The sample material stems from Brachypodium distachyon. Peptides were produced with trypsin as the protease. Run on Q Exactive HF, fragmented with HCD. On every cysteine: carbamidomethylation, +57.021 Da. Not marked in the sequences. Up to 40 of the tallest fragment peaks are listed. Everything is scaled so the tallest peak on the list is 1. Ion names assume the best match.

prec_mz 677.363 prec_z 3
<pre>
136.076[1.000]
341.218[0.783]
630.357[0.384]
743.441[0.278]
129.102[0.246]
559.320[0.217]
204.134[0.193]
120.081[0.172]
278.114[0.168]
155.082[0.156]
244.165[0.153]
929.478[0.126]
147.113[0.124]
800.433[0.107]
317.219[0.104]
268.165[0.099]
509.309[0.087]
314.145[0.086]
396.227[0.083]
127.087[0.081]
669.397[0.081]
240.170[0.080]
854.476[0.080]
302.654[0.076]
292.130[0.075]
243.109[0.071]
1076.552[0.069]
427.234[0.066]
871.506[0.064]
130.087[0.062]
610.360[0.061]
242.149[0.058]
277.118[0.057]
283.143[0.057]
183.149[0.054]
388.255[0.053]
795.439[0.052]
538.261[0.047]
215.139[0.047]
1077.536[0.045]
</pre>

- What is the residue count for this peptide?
  A total of 20 residues.

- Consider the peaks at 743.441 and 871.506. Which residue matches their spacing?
  Gap: 128.065 | Match: glutamine (Q) | Residue mass: 128.059

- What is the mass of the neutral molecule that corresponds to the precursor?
  Mass (neutral) 2029.067 Da, computed as (m/z − 1.00728) × 3.

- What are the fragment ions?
  147.113 is y1 +K, 204.134 is y2 +G, 317.219 is y3 +I, 388.255 is y4 +A, 559.320 is y6 +GN, 630.357 is y7 +A, 743.441 is y8 +L, 871.506 is y9 +Q, 155.082 is b2 +GP, 268.165 is b3 +I, 396.227 is b4 +Q, 509.309 is b5 +L, 610.360 is b6 +T, 795.439 is b8 +GQ, 129.102 is y1-H2O, 130.087 is y1-NH3, 854.476 is y9-NH3, 127.087 is a2, 240.170 is a3, 215.139 is LT internal, 242.149 is IQ internal, 243.109 is AGN internal, 292.130 is YQ internal, 314.145 is AGNA internal, 136.076 is imm Y

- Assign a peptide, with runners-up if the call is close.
  GPIQLTGQSNYQLAGNAIGK, 99%
Likely co-fragmented peptide: GGYFEMTNIPPK, 2+, precursor 677.33. Ions: 244.165 is y2, 278.114 is b3, 341.218 is y3, 669.397 is y6, 800.433 is y7, 929.478 is y8, 1076.552 is y9